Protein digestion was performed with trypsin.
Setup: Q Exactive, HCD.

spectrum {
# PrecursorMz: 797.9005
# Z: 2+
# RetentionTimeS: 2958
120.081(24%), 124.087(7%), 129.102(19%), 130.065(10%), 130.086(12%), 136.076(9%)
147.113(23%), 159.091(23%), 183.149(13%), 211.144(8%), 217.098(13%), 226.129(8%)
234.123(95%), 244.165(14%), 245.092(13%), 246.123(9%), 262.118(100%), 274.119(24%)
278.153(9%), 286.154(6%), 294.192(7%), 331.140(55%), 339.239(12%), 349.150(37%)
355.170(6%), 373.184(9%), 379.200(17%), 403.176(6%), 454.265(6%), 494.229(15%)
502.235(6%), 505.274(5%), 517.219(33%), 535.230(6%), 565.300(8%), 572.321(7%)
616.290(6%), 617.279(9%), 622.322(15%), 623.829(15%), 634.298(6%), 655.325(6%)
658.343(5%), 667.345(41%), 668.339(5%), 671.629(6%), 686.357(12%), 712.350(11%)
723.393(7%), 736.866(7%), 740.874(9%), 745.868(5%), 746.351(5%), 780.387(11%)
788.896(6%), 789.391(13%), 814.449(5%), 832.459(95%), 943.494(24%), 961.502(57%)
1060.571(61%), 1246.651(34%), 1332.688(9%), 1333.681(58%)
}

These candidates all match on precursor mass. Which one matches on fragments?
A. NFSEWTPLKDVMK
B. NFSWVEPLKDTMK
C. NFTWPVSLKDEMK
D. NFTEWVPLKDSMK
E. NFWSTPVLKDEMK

NFSWVEPLKDTMK (B). b and y ions with a match: 9 for A, 17 for B, 6 for C, 6 for D and 8 for E.

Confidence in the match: 0.99
Annotated peaks: 120.081 -> imm. F; 129.102 -> y1-H2O; 130.086 -> y1-NH3; 147.113 -> y1; 159.091 -> imm. W; 183.149 -> int(PL-CO); 211.144 -> int(PL); 234.123 -> a2; 245.092 -> b2-NH3; 246.123 -> int(SW-CO); 262.118 -> b2; 274.119 -> int(SW); 278.153 -> y2; 286.154 -> int(WV); 331.140 -> b3-H2O; 339.239 -> int(PLK); 349.150 -> b3; 373.184 -> int(SWV); 379.200 -> y3; 454.265 -> int(PLKD); 494.229 -> y4; 517.219 -> b4-H2O; 535.230 -> b4; 616.290 -> b5-H2O; 622.322 -> y5; 623.829 -> y10++; 634.298 -> b5; 658.343 -> y11-H2O++; 667.345 -> y11++; 686.357 -> int(PLKDTM); 740.874 -> y12++; 788.896 -> p-H2O++; 789.391 -> p-NH3++; 814.449 -> y7-H2O; 832.459 -> y7; 943.494 -> y8-H2O; 961.502 -> y8; 1060.571 -> y9; 1246.651 -> y10; 1333.681 -> y11